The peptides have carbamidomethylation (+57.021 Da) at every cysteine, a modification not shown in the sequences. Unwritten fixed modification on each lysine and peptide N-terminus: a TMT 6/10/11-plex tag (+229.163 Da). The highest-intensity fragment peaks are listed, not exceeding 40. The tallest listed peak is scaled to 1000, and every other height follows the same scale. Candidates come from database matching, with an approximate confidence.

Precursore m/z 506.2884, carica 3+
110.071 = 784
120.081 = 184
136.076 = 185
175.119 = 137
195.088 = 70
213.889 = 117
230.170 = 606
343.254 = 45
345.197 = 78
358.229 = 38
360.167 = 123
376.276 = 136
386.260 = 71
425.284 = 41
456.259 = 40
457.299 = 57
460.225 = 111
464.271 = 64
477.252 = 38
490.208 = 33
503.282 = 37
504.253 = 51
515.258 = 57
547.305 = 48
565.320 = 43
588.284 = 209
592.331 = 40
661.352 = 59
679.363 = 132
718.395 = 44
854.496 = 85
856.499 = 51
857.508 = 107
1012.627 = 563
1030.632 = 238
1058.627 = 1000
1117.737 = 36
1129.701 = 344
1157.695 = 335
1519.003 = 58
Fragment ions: y3 +HGF 360.167 | b1 +D 345.197 | b2 +D 460.225 | b3 +Q 588.284 | b5 +LK 1058.627 | b6 +V 1157.695 | a5 1030.632 | a6 1129.701 | internal HG 195.088 | imm. H 110.071 | imm. F 120.081 | cleaved tag 230.170
Matches:
* DDQLKVHGF, probability 95%
Modifications: only the fixed ones
Elemental formula: C63[13C]8H111N15[15N]2O19
Precursor error: -1.2 ppm
Bond coverage: 5 of 8
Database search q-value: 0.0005
Protein: Eukaryotic translation initiation factor 1 (EIF1, P41567)
Location: 105-113
Observed mass: 1515.843 Da

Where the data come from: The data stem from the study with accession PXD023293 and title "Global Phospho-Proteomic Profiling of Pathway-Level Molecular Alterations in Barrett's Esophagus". The sample derives from Homo sapiens. Enzymatic digestion was performed using trypsin. Acquisition was done on Q Exactive HF-X. Multiply charged fragments may be listed at their singly charged m/z, since the data were charge-deconvoluted.